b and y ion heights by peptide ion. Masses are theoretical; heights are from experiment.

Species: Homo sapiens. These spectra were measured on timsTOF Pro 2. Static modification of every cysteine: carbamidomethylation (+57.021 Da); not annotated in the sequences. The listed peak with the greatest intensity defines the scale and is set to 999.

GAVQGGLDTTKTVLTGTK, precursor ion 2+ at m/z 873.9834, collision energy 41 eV
305.18[220] "y3+"
356.19[250] "b4+"
406.23[999] "y4+"
519.31[989] "y5+"
583.32[470] "b7+"
618.38[649] "y6+"
698.35[420] "b8+"
719.43[470] "y7+"
799.39[749] "b9+"
847.52[290] "y8+"
948.57[509] "y9+"
1049.62[500] "y10+"
1129.58[450] "b12+"
1164.65[759] "y11+"
1228.65[519] "b13+"
1277.73[509] "y12+"
1334.75[400] "y13+"
1391.77[509] "y14+"

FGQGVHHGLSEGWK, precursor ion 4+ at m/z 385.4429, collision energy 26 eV
333.19[999] "y2+"
390.18[478] "b4+"
390.21[914] "y3+"
519.26[531] "y4+"
575.29[723] "y10++"
603.80[808] "y11++"
606.29[839] "y5+"
626.30[521] "b6+"
776.39[457] "y7+"
820.38[595] "b8+"
913.45[319] "y8+"
1050.51[383] "y9+"

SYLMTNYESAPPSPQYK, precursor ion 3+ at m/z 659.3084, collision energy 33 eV
251.10[211] "b2+"
360.19[352] "y6++"
364.19[394] "b3+"
408.72[612] "y7++"
495.23[500] "b4+"
535.29[408] "y4+"
622.32[359] "y5+"
710.32[387] "b6+"
719.37[415] "y6+"
816.43[999] "y7+"
863.41[520] "y15++"
873.38[352] "b7+"
887.46[633] "y8+"
974.49[711] "y9+"
1103.54[331] "y10+"
1160.49[204] "b10+"
1266.60[98] "y11+"

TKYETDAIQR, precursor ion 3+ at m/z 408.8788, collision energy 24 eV
303.18[999] "y2+"
393.21[586] "b3+"
416.26[466] "y3+"
487.30[849] "y4+"
522.26[421] "b4+"
602.33[789] "y5+"
623.30[315] "b5+"
703.37[601] "y6+"
738.33[668] "b6+"
809.37[759] "b7+"
832.42[398] "y7+"
995.48[330] "y8+"

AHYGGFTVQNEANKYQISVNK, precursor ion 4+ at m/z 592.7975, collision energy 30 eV
261.16[747] "y2+"
372.17[603] "b3+"
547.30[621] "y9++"
582.82[459] "y10++"
633.28[747] "b6+"
647.34[315] "y11++"
688.40[405] "y6+"
704.36[999] "y12++"
734.33[387] "b7+"
768.39[675] "y13++"
817.93[549] "y14++"
833.39[99] "b8+"
851.46[351] "y7+"
961.45[225] "b9+"
979.56[216] "y8+"

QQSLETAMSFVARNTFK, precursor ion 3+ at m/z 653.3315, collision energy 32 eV
294.18[425] "y2+"
509.27[545] "y4+"
600.81[460] "y10++"
636.33[559] "y11++"
686.86[701] "y12++"
687.33[432] "b6+"
736.41[439] "y6+"
751.38[999] "y13++"
807.92[510] "y14++"
835.48[269] "y7+"
851.44[559] "y15++"
906.44[333] "b16++"
982.55[71] "y8+"
1069.58[510] "y9+"
1200.62[241] "y10+"
1271.66[234] "y11+"

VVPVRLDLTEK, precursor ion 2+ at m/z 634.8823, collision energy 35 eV
490.29[726] "y4+"
551.37[716] "b5+"
605.31[500] "y5+"
779.48[584] "b7+"
874.50[509] "y7+"
892.56[226] "b8+"
973.57[236] "y8+"
993.61[613] "b9+"
1070.62[999] "y9+"
1122.65[754] "b10+"

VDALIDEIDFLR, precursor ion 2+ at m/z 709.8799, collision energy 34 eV
215.10[532] "b2+"
286.14[355] "b3+"
399.22[861] "b4+"
435.27[394] "y3+"
512.31[204] "b5+"
550.30[690] "y4+"
663.38[401] "y5+"
756.38[717] "b7+"
792.43[585] "y6+"
907.45[999] "y7+"
1020.54[855] "y8+"
1131.56[375] "b10+"
1133.62[243] "y9+"
1204.66[368] "y10+"
1319.68[355] "y11+"

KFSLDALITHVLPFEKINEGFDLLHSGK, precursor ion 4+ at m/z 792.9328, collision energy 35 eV
363.20[999] "b3+"
428.23[263] "y4+"
563.82[652] "b10++"
613.35[641] "b11++"
662.35[694] "b6+"
775.43[610] "b7+"
791.95[589] "b14++"
888.52[536] "b8+"
915.97[294] "y16++"
972.51[852] "y17++"
973.51[452] "y9+"
1102.55[337] "y10+"
1141.10[547] "y20++"

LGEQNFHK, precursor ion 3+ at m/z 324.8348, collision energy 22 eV
284.17[366] "y2+"
401.70[894] "y6++"
428.21[654] "b4+"
430.21[999] "y7++"
431.24[443] "y3+"
545.28[528] "y4+"
673.34[570] "y5+"
802.38[331] "y6+"

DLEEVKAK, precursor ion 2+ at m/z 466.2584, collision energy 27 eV
229.12[126] "b2+"
346.24[93] "y3+"
358.16[109] "b3+"
445.31[215] "y4+"
487.20[84] "b4+"
574.36[400] "y5+"
586.27[79] "b5+"
703.40[999] "y6+"
714.37[118] "b6+"
785.40[115] "b7+"
816.48[95] "y7+"